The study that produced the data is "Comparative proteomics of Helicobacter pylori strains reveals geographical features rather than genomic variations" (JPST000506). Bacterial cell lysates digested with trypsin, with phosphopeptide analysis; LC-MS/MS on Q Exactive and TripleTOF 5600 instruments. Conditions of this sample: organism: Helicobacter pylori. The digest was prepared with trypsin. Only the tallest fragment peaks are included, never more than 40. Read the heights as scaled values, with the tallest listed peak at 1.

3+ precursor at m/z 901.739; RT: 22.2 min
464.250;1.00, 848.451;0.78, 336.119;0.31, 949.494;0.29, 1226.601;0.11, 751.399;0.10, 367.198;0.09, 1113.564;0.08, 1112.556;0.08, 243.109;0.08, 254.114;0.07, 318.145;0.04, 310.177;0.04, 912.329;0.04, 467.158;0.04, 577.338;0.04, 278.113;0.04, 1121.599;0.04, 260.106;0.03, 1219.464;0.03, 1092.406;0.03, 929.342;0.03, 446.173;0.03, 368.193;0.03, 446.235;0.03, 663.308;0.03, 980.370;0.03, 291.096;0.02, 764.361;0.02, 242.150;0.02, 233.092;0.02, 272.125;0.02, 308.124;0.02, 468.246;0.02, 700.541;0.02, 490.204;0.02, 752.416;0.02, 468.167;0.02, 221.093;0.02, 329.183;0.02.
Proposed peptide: DGYMQNGYYGSLQNYTPSSLPGYK, probability 0.99
Mods: none
Matched intensity: 90%
Observed mass: 2702.195 Da
Residues whose order the peaks leave open: D1-Y3, Q5-Y8, G10-Q13, Y23-K24
Fragment assignments: y4 (464.250), y8 (848.451), b3 (336.119), y9 (949.494), y11 (1226.601), y7 (751.399), y3 (367.198), y10 M+1 (1113.564), y10 (1112.556), internal QN (243.109), internal PSS-H2O (254.114), internal PGY (318.145), y2 (310.177), b8-NH3 (912.329), b4 (467.158), y5 (577.338), internal NY (278.113), internal MQ (260.106), b9 (1092.406), b8 (929.342), internal LQ (242.150), internal PSS (272.125), a3 (308.124), internal GY (221.093), internal SLQ (329.183)